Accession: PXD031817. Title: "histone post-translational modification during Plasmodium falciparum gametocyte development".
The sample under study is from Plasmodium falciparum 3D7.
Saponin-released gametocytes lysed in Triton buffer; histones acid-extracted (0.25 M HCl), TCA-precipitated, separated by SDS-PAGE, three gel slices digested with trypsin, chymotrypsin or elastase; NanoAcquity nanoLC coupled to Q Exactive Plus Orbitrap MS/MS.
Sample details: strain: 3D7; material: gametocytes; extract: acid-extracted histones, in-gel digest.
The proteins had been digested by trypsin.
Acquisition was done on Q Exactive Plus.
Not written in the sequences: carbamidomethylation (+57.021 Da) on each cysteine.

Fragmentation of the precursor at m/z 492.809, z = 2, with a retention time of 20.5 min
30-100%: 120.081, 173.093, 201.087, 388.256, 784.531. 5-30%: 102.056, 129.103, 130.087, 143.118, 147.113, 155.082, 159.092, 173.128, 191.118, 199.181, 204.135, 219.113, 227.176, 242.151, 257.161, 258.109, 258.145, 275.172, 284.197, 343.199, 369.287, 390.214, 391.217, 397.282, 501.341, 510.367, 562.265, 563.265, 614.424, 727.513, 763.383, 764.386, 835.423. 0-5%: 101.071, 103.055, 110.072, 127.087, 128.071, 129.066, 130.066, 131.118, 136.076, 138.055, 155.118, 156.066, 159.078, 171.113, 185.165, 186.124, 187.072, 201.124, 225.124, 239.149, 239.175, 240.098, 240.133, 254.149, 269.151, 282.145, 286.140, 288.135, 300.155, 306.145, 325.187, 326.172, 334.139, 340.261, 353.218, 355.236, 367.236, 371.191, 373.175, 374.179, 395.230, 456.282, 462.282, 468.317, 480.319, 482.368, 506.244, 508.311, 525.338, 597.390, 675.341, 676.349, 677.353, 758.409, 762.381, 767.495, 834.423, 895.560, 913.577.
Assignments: 147.11 -> y1+ +K | 275.17 -> y2+ +Q | 388.26 -> y3+ +L | 501.34 -> y4+ +I | 614.42 -> y5+ +L | 727.51 -> y6+ +L | 784.53 -> y7+ +G | 913.58 -> y8+ +E | 201.09 -> b2+ +AE | 258.11 -> b3+ +G | 371.19 -> b4+ +L | 129.10 -> y1-H2O+ | 130.09 -> y1-NH3+ | 257.16 -> y2-H2O+ | 258.15 -> y2-NH3+ | 895.56 -> y8-H2O+ | 240.10 -> b3-H2O+ | 173.09 -> a2+ | 343.20 -> a4+ | 282.15 -> EGL-H2O internal | 284.20 -> GLL internal | 300.16 -> EGL internal | 340.26 -> LLI internal | 355.24 -> ILQ internal | 397.28 -> GLLI internal | 468.32 -> LILQ internal | 101.07 -> Q immonium | 102.06 -> E immonium
Hits:
1. AEGLLILQK - very high
Elemental formula: C45H81N11O13
Bonds covered: 8 of 8
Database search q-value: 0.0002
Protein match: IMP-specific 5'-nucleotidase 1 (ISN1, A0A144A134)
Location: 372-380
Taxon: Plasmodium falciparum